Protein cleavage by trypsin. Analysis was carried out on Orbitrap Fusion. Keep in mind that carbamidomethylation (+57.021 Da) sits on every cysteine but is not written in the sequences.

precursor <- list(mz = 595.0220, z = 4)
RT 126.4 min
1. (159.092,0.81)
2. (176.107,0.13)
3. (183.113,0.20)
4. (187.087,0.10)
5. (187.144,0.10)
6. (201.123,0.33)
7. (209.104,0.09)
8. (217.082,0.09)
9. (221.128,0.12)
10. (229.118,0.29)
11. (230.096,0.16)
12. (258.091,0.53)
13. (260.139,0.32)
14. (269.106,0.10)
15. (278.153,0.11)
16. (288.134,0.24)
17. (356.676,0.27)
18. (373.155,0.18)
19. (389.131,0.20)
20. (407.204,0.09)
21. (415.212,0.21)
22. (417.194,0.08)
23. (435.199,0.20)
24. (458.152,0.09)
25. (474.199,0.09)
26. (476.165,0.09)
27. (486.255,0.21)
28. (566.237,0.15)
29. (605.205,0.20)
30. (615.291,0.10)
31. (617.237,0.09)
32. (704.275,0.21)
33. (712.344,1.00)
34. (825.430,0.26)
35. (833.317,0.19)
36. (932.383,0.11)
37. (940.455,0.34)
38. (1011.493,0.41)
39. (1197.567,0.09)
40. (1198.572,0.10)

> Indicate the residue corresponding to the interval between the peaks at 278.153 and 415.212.
The distance between the peaks is 137.059, which fits the residue mass of histidine (H), 137.059.

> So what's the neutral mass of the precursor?
A neutral mass of 2376.059 Da follows from (m/z − 1.00728) × 4.

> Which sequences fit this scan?
LDPCMSEVFTWADLPEAHMK (high)

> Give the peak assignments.
159.092 = imm(W), 201.123 = a2, 209.104 = int(AH), 217.082 = int(SE), 229.118 = b2, 230.096 = int(PC-CO), 258.091 = int(PC), 260.139 = int(TW-CO), 269.106 = int(HM), 278.153 = y2, 288.134 = int(TW), 356.676 = y6^2, 389.131 = int(PCM), 415.212 = y3, 417.194 = int(FTW-H2O), 435.199 = int(FTW), 474.199 = int(TWAD), 476.165 = int(PCMS), 566.237 = int(PEAHM), 605.205 = int(PCMSE), 615.291 = y5, 617.237 = b5, 704.275 = b6, 712.344 = y6, 825.430 = y7, 833.317 = b7, 932.383 = b8, 940.455 = y8, 1011.493 = y9, 1197.567 = y10, 1198.572 = y10 13C